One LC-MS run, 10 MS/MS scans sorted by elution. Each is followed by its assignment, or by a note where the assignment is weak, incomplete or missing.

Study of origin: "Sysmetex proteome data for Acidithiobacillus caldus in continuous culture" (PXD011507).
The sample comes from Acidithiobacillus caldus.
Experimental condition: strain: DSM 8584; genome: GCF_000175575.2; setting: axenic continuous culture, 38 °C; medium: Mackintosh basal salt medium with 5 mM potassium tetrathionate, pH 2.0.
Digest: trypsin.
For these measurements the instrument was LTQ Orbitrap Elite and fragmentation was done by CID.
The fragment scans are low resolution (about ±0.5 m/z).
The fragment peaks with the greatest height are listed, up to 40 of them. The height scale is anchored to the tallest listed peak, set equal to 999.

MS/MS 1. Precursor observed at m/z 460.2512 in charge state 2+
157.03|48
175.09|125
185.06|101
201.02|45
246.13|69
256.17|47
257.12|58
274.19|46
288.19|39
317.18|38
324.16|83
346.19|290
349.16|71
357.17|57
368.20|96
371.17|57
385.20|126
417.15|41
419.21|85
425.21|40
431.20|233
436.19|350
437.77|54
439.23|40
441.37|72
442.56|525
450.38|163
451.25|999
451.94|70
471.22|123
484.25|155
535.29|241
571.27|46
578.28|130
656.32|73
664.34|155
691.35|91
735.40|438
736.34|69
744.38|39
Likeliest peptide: LAAEVSSSR, 0.90
Chemical formula: C37H66N12O15 | Cleavages seen: 6 of 8 | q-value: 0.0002
Marked peaks:
- 175.09: y1
- 185.06: b2
- 256.17: b3
- 349.16: y3
- 357.17: a4
- 368.20: y7(2+) or b4-17
- 385.20: b4
- 419.21: y4-17
- 436.19: y4
- 451.25: p-18(2+)
- 484.25: b5
- 535.29: y5
- 571.27: b6
- 664.34: y6
- 735.40: y7
- 736.34: y7 13C

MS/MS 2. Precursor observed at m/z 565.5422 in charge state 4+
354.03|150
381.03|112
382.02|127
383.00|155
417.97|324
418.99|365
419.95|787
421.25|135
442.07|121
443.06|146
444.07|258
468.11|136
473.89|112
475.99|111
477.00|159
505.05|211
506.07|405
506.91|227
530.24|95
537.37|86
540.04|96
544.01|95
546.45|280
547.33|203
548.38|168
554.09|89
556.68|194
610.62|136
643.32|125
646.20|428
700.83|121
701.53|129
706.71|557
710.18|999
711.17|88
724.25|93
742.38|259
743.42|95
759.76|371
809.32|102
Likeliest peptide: AAAEDGQVVQAQPSETKPHPAK, 0.90
Chemical formula: C96H155N29O34 | Cleavages seen: 7 of 21 | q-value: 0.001
Marked peaks:
- 546.45: y10(2+)
- 610.62: y11(2+)
- 643.32: b7
- 646.20: y12(2+)
- 706.71: y20(3+)
- 710.18: y13(2+)
- 742.38: b8
- 743.42: b8 13C
- 759.76: y14(2+)
- 809.32: y15(2+)

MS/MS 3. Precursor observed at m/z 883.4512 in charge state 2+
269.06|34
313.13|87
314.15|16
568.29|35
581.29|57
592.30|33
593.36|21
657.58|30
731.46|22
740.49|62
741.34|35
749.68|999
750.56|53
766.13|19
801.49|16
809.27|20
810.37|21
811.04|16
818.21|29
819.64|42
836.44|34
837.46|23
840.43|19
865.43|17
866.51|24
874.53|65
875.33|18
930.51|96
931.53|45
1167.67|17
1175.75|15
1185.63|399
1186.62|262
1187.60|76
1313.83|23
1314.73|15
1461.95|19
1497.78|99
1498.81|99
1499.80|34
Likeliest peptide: MHPSKPSAPAGISAESAK, 0.90
Chemical formula: C75H124N22O25S | Cleavages seen: 7 of 17 | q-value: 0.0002
Marked peaks:
- 269.06: b2
- 581.29: b5
- 592.30: y6
- 657.58: y14(2+)
- 731.46: b15(2+)
- 740.49: y16-18(2+)
- 749.68: y16(2+)
- 810.37: b17(2+)
- 836.44: b8
- 837.46: b8 13C
- 874.53: p-18(2+)
- 930.51: y10
- 931.53: y10 13C
- 1167.67: y13-18
- 1185.63: y13
- 1186.62: y13 13C
- 1313.83: y14
- 1497.78: y16
- 1498.81: y16 13C

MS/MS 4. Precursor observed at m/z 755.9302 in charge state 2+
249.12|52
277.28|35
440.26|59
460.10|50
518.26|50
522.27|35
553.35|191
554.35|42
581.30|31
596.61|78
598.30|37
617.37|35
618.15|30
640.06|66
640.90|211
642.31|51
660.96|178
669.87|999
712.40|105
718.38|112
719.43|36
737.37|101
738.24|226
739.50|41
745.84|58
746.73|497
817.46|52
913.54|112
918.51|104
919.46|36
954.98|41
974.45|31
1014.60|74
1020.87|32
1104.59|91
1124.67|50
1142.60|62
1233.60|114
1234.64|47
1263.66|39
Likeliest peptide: ATPVQTPVIIATGDK, 0.90
Chemical formula: C67H115N17O22 | Cleavages seen: 4 of 14 | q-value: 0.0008
Marked peaks:
- 581.30: b6-17
- 598.30: b6
- 660.96: y13-18(2+)
- 669.87: y13(2+)
- 746.73: p-18(2+)
- 913.54: y9
- 1014.60: y10
- 1124.67: y11-18
- 1142.60: y11

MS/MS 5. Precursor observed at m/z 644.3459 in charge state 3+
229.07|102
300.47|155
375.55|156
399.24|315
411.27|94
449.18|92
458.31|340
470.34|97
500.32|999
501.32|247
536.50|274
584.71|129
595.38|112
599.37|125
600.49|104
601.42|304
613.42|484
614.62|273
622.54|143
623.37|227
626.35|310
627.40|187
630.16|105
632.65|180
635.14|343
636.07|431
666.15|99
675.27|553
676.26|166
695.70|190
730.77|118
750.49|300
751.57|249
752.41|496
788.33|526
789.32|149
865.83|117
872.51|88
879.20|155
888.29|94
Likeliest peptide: LSRDEGTIWSGEGVLRR, 0.90
Chemical formula: C82H135N27O27 | Cleavages seen: 6 of 16 | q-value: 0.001
Marked peaks:
- 601.42: b5
- 666.15: y12(2+) or b12(2+)
- 730.77: y13(2+)
- 788.33: y14(2+)
- 865.83: y15(2+)
- 872.51: b8
- 879.20: b16(2+)

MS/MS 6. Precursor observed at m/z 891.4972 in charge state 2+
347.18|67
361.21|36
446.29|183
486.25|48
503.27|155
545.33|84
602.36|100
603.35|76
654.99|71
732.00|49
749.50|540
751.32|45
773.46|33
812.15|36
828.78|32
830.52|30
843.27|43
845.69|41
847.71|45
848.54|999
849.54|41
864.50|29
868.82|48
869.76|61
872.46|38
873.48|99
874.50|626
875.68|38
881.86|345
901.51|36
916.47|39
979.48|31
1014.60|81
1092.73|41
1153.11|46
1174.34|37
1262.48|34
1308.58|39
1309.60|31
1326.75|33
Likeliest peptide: VALVDNGVLQEVQIER, 0.90
Chemical formula: C77H132N22O26 | Cleavages seen: 4 of 15 | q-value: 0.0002
Marked peaks:
- 545.33: y4
- 751.32: b8-17
- 773.46: y6
- 864.50: b9-17
- 901.51: y7
- 1014.60: y8

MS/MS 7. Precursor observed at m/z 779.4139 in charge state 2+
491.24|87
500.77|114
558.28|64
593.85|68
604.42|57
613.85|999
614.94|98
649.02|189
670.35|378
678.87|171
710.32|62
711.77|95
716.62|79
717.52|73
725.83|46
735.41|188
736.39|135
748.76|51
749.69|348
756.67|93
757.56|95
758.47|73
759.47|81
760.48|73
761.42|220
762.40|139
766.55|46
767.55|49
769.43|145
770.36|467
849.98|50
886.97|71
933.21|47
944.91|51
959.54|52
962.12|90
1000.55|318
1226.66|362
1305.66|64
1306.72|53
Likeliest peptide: FALPEPADLIAMNR, 0.90
Chemical formula: C70H112N18O20S | Cleavages seen: 5 of 13 | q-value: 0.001
Marked peaks:
- 491.24: y4
- 500.77: y9(2+)
- 558.28: b5
- 604.42: y5
- 613.85: y11(2+)
- 670.35: y12(2+)
- 770.36: p-18(2+)
- 1000.55: y9
- 1226.66: y11

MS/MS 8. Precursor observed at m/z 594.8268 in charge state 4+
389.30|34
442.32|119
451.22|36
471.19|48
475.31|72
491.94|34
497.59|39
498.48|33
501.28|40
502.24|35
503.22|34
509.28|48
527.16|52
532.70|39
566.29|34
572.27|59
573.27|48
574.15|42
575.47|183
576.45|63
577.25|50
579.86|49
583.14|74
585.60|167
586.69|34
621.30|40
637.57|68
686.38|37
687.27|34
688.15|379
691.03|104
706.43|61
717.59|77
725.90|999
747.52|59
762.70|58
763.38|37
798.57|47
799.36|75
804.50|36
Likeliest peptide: ELLSKYDFPGDDIPVVIGSALK, 0.90
Chemical formula: C110H174N24O34 | Cleavages seen: 2 of 21 | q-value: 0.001
Marked peaks:
- 442.32: y9(2+)
- 475.31: y5
- 691.03: y14(2+) or b12(2+)

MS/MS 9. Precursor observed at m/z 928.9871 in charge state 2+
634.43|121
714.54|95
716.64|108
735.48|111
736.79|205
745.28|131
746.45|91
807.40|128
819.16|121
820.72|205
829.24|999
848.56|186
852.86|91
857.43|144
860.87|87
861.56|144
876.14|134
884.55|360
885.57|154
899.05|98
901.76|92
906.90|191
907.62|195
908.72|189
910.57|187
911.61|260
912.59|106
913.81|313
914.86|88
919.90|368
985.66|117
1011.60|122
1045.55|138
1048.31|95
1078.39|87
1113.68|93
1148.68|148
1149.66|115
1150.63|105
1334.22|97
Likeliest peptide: GLTEVAQLLADAELEER, 0.60
Marked peaks:
- 861.56: y7
- 907.62: b9-18
- 919.90: p-18(2+)
- 1045.55: y9

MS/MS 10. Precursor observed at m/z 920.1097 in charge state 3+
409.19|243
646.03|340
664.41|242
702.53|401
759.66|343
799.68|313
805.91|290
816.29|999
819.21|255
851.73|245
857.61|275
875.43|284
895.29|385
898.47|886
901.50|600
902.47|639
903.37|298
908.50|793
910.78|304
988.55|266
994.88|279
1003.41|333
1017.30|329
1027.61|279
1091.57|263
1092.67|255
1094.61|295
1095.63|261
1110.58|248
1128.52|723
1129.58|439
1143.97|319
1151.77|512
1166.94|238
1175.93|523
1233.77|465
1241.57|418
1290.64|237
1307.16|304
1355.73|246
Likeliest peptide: TSDPHSATAQFFINLTDNEFLDFK, 0.90
Chemical formula: C125H180N30O41 | Cleavages seen: 7 of 23 | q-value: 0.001
Marked peaks:
- 409.19: y3
- 646.03: b12(2+)
- 702.53: b13(2+)
- 759.66: b14(2+)
- 816.29: b15(2+)
- 819.21: y21(3+)
- 857.61: b16-18(2+) or y22(3+)
- 1027.61: y8
- 1128.52: y9
- 1129.58: y9 13C
- 1166.94: b21-18(2+) or b21-17(2+)
- 1175.93: b21(2+)
- 1241.57: y10
- 1290.64: b12
- 1355.73: y11